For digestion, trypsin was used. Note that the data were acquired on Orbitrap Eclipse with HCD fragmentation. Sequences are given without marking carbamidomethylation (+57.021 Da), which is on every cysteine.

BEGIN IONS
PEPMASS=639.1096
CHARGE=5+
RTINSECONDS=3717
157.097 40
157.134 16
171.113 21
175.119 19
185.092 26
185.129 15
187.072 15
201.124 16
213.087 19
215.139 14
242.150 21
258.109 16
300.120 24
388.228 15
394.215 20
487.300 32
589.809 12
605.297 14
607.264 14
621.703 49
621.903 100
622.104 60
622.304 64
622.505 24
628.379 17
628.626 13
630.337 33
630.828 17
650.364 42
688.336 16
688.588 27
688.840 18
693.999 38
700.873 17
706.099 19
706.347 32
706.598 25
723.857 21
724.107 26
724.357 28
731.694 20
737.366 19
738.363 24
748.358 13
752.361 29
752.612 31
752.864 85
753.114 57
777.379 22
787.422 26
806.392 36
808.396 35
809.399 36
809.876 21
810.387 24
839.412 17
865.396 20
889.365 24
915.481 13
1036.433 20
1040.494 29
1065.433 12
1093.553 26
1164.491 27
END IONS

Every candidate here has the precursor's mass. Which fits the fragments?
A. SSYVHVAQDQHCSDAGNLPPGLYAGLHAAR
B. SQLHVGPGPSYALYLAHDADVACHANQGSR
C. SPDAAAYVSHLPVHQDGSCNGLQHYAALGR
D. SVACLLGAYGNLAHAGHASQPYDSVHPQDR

C fits best.

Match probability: 0.99
Ion assignments:
mz,ion
175.119,y1
487.300,y5
650.364,y6
787.422,y7
394.215,y7^2+
915.481,y8
723.857,y13^2+
752.361,y14^2+
809.876,y15^2+
628.626,y17^3+
1040.494,y19^2+
693.999,y19^3+
731.694,y20^3+
777.379,y21^3+
806.392,y22^3+
839.412,y23^3+
621.703,y29^5+
185.092,b2
300.120,b3
605.297,b12^2+
865.396,y16-NH3^2+
157.097,a2
242.150,int(ALG)
258.109,int(DAA)
621.903,y29^5+ isotope
622.104,y29^5+ 2nd isotope
622.304,y29^5+ 3rd isotope
724.357,y13^2+ isotope